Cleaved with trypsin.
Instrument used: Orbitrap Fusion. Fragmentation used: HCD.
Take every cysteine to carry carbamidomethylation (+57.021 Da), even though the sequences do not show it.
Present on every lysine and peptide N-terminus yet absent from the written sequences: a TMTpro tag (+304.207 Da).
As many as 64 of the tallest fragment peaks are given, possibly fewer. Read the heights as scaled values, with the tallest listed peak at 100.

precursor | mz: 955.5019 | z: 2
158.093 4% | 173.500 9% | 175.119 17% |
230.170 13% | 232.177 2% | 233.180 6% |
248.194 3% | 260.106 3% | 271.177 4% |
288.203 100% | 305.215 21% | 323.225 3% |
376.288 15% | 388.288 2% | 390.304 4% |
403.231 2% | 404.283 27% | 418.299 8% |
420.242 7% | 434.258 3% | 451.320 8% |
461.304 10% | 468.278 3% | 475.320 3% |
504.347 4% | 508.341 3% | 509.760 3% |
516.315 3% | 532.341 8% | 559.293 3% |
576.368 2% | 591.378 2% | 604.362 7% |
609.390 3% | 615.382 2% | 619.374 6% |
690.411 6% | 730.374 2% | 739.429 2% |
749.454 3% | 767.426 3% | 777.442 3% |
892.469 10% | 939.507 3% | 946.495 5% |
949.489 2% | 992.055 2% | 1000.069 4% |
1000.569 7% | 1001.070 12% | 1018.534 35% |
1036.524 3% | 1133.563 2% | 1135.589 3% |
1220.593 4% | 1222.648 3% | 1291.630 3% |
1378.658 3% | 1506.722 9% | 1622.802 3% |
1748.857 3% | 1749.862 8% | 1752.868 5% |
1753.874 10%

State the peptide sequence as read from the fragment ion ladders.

Precursor neutral mass is 1908.989 Da (m/z 955.5019, charge state 2+).

y series, C-terminal residue first, counted from water plus a proton (19.018):
y1 175.119: +156.101 = R
y2 288.203: +113.084 = L/I
y3 403.231: +115.028 = D
y4 516.315: +113.084 = L/I
y5 615.382: +99.067 = V
y ion 1018.534: +403.152 = a stretch of undetermined residues
y ion 1133.563: +115.029 = D
y ion 1220.593: +87.030 = S
y ion 1291.630: +71.037 = A
y ion 1378.658: +87.028 = S
y ion 1506.722: +128.064 = a gap (could be Q, or A + G, in either order)
From the end of the y ladder to the whole peptide (MH+): 403.27 = V with the terminal +304.21

b ladder, read from the N-terminal end, beginning with a proton (1.007):
b1 404.283: +403.276 = V with the terminal +304.21
b2 461.304: +57.021 = G
b3 532.341: +71.037 = A
b4 619.374: +87.033 = S
b5 690.411: +71.037 = A
b6 777.442: +87.031 = S
b7 892.469: +115.027 = D
b8 949.489: +57.020 = G
b9 1036.524: +87.035 = S
b10 1135.589: +99.065 = V
b ion 1622.802: +487.213 = a stretch of undetermined residues
Last b ion to whole peptide (MH+, less water): 269.18 = a gap (could be L/I + R, in either order)

The complement of y 615.382 lies 160.03 from b 1135.589: C(+57.02)

The peptide in the match is VGASASDGSVCVLDLR, at 1908.990 Da by calculation. These steps cannot tell L from I.

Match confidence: 0.99
Labelled peaks: 175.12 y1+; 288.20 y2+; 403.23 y3+; 516.32 y4+; 615.38 y5+; 1018.53 y9+; 1133.56 y10+; 1220.59 y11+; 1291.63 y12+; 1378.66 y13+; 1506.72 y15+; 404.28 b1+; 461.30 b2+; 532.34 b3+; 619.37 b4+; 690.41 b5+; 777.44 b6+; 892.47 b7+; 949.49 b8+; 1036.52 b9+; 1135.59 b10+; 1622.80 b14+; 158.09 y1-NH3+; 271.18 y2-NH3+; 376.29 a1+; 504.35 a3+; 591.38 a4+; 946.50 p-H2O++; 260.11 int(VC); 305.22 cleaved tag